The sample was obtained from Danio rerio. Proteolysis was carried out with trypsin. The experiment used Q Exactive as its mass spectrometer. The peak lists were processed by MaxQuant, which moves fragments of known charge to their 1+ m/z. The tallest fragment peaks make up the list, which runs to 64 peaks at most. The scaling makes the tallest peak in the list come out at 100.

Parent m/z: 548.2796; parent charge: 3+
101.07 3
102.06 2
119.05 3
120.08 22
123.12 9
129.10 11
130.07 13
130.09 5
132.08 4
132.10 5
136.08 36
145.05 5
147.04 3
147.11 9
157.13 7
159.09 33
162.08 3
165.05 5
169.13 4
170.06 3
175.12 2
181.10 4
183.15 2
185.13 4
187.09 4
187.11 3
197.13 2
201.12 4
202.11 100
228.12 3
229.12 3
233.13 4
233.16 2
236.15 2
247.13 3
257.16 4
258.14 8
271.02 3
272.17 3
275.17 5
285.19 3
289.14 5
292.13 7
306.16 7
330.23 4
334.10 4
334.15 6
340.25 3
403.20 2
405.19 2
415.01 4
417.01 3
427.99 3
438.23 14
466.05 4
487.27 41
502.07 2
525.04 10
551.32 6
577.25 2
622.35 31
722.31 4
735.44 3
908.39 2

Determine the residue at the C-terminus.
Lysine [K].

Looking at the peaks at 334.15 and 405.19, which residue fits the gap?
With a residue mass of 71.04, alanine (A) matches the gap of 71.04.

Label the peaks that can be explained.
147.11  y1 +K
275.17  y2 +Q
438.23  y3 +Y
551.32  y4 +I
622.35  y5 +A
735.44  y6 +I
334.15  b2 +WF
405.19  b3 +A
722.31  b6 +TTD
908.39  b7 +W
129.10  y1-H2O
130.09  y1-NH3
257.16  y2-H2O
258.14  y2-NH3
306.16  a2
101.07  Imm-Q
120.08  Imm-F
136.08  Imm-Y
159.09  Imm-W

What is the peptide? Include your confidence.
{"WFATTDWIAIYQK": "firm, 99%"}